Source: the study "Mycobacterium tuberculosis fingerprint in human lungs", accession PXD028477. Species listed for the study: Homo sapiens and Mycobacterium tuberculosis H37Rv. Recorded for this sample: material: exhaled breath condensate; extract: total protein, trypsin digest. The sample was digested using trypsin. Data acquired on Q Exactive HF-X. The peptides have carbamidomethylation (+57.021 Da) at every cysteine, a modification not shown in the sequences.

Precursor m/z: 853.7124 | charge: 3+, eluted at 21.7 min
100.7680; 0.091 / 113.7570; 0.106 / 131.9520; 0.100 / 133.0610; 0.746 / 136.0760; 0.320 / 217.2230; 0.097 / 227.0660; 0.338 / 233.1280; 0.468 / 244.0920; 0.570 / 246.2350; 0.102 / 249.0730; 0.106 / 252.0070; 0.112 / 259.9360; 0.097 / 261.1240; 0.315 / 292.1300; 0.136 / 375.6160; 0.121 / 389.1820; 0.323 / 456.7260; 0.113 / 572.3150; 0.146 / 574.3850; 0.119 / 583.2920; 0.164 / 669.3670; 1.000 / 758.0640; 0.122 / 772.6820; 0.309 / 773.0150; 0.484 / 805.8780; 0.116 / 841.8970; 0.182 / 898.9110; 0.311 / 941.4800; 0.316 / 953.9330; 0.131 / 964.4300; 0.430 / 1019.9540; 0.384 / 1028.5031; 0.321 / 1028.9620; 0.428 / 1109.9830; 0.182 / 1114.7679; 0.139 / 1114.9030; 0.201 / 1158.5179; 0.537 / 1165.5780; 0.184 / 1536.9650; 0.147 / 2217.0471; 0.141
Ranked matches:
1) DQPYQMDATSEQHSSGQPPQATR	90%
Mods: none
Monoisotopic mass: 2558.1092 Da
Precursor error: +2.4 ppm
Bonds covered: 10 of 22
Source protein: Esterase Rv3036c (TB22.2, I6YF08)
Location: 87-109
Organism: Mycobacterium tuberculosis
Ions assigned:
  669.3670 y6
  244.0920 b2
  1158.5179 y21 2+
  773.0150 y21 3+ 13C
  233.1280 PY-CO internal
  964.4300 y18 2+
  1019.9540 y19-NH3 2+
  227.0660 b2-NH3
  389.1820 QPY internal
  1028.5031 y10
  136.0760 Imm-Y
  941.4800 y9
  261.1240 PY internal
  898.9110 y17 2+
  772.6820 y21 3+
  1165.5780 y11
  1109.9830 y20 2+
  583.2920 y11 2+
  572.3150 y5
  292.1300 YQ internal
  805.8780 y15 2+